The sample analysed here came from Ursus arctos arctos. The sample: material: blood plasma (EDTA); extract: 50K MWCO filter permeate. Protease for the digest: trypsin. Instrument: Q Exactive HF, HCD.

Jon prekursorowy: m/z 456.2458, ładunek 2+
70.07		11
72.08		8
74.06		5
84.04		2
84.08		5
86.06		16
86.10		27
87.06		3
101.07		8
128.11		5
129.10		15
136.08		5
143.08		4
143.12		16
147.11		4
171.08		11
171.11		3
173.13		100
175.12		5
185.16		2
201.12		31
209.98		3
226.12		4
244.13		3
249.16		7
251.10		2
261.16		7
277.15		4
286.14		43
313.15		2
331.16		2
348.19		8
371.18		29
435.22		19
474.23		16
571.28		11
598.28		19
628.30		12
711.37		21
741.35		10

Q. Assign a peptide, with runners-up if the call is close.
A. TVIYSSNK
Estimated confidence: 0.99

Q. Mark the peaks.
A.
- a_2, 173.13
- b_2, 201.12
- immonium L/I, 86.10
- y_6, 711.37
- y_4, 435.22
- y_5, 598.28
- y_1-H2O, 129.10
- y_3, 348.19
- immonium V, 72.08
- internal-IY-CO, 249.16
- y_2, 261.16
- immonium K-NH3, 84.08
- immonium Y, 136.08
- a_1, 74.06
- internal-IY, 277.15
- y_1, 147.11
- y_2-NH3, 244.13
- immonium N, 87.06
- internal-YS, 251.10
- y_3-NH3, 331.16

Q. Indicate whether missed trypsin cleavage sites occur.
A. None were missed.